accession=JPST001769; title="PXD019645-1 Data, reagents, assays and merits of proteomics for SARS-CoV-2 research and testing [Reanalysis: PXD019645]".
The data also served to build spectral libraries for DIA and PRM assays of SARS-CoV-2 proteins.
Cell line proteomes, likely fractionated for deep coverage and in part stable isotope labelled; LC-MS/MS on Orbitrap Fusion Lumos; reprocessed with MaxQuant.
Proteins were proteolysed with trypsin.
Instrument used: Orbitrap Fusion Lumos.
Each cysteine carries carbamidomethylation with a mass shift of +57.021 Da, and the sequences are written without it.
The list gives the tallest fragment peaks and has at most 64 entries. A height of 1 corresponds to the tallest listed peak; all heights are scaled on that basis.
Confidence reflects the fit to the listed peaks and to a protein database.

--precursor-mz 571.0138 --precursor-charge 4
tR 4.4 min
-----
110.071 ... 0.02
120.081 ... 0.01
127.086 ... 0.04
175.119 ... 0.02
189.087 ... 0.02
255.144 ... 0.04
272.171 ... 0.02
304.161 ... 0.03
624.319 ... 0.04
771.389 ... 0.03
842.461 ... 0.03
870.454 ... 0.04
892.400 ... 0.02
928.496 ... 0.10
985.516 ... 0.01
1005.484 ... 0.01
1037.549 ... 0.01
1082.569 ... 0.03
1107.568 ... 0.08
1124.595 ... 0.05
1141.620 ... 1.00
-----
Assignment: SEDQSHVVQEHLSEEKDER
Match probability: 0.60
Close rivals: other 0.40
Peaks accounted for:
- 304.161: y2
- 175.119: y1
- 892.400: y7
- 189.087: a2
- 110.071: imm H
- 1005.484: y8